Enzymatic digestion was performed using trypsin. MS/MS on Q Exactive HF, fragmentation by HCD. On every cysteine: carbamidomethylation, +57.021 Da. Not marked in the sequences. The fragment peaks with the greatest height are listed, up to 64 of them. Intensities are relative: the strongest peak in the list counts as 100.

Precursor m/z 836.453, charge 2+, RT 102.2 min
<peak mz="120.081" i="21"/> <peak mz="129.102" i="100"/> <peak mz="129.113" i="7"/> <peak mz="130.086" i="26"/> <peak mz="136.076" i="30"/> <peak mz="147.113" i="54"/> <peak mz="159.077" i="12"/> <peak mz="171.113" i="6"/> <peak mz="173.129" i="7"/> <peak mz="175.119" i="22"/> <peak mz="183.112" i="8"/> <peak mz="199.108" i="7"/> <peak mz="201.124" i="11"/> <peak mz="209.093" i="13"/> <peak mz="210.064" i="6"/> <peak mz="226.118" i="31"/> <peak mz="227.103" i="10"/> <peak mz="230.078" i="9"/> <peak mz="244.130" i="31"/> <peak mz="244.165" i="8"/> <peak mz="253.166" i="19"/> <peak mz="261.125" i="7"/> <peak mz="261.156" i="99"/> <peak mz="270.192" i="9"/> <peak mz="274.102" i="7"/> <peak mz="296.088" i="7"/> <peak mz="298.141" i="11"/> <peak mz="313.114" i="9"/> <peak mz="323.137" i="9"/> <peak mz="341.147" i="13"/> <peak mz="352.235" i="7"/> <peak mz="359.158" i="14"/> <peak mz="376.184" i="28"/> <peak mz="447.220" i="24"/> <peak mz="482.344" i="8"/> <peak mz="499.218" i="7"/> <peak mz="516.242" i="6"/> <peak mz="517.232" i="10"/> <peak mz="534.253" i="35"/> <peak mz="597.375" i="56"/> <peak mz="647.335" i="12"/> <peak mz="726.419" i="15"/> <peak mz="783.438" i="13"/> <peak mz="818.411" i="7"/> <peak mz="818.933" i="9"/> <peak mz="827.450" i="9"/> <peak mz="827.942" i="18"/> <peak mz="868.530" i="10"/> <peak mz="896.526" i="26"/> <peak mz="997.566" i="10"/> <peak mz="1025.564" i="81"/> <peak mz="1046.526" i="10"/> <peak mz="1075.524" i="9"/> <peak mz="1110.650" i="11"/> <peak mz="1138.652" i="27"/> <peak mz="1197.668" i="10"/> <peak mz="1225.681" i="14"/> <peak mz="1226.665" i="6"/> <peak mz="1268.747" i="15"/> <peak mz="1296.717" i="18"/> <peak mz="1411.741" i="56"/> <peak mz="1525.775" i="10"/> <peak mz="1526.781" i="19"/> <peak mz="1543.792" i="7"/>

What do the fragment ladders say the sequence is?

Converting the precursor at m/z 836.453 (2+) to neutral mass gives 1670.891 Da.

y ions read from the C-terminal end; the starting point is water plus a proton (19.018):
y1 147.113: +128.095 = K
y2 261.156: +114.043 = N
y3 376.184: +115.028 = D
y4 447.220: +71.036 = A
y5 534.253: +87.033 = S
y6 647.335: +113.082 = L/I
y 1075.524: +428.189 = an open gap
The last y ion falls 596.37 short of MH+, which corresponds to an open gap

Reading from the N-terminal end, the b series starts at a proton (1.007):
b2 270.192: +269.185 = a gap that fits L/I + R (order open)
b4 482.344: +212.152 = a gap that fits L/I + V (order open)
b5 597.375: +115.031 = D
b6 726.419: +129.044 = E
b7 783.438: +57.019 = G
b8 896.526: +113.088 = L/I
b9 1025.564: +129.038 = E
b10 1138.652: +113.088 = L/I
b11 1225.681: +87.029 = S
b12 1296.717: +71.036 = A
b13 1411.741: +115.024 = D
b14 1525.775: +114.034 = N
The gap from the last b ion to the whole peptide (MH+, less water) is 128.11, which corresponds to K

That gives (269.185 Da)(212.152 Da)DEGLELSADNK; these steps do not settle the rest. Mass does not tell L from I, so L stands for either.

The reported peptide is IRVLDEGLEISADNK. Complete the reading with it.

Gap 269.185 -> IR (269.185)
Gap 212.152 -> VL (212.152)
The whole peptide comes to 1670.884 Da, against 1670.891 measured.

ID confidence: 0.99
Peak assignments: 129.102: y1-H2O | 261.156: y2 | 1025.564: b9 | 1411.741: b13 | 597.375: b5 | 147.113: y1 | 534.253: y5 | 244.130: y2-NH3 | 376.184: y3 | 1138.652: b10 | 896.526: b8 | 130.086: y1-NH3 | 447.220: y4 | 253.166: b2-NH3 | 827.942: parent-NH3^2 | 1296.717: b12 | 726.419: b6 | 1225.681: b11 | 359.158: y3-NH3 | 783.438: b7 | 159.077: internal SA | 647.335: y6 | 201.124: internal IS | 1110.650: a10 | 517.232: y5-NH3 | 1525.775: b14 | 997.566: a9 | 868.530: a8 | 1075.524: y10 | 270.192: b2 | 230.078: internal DN | 827.450: parent-H2O^2 | 183.112: internal IS-H2O | 482.344: b4 | 173.129: internal IS-CO | 129.113: imm R | 352.235: b3-NH3 | 274.102: internal SAD | 171.113: internal GL | 516.242: y5-H2O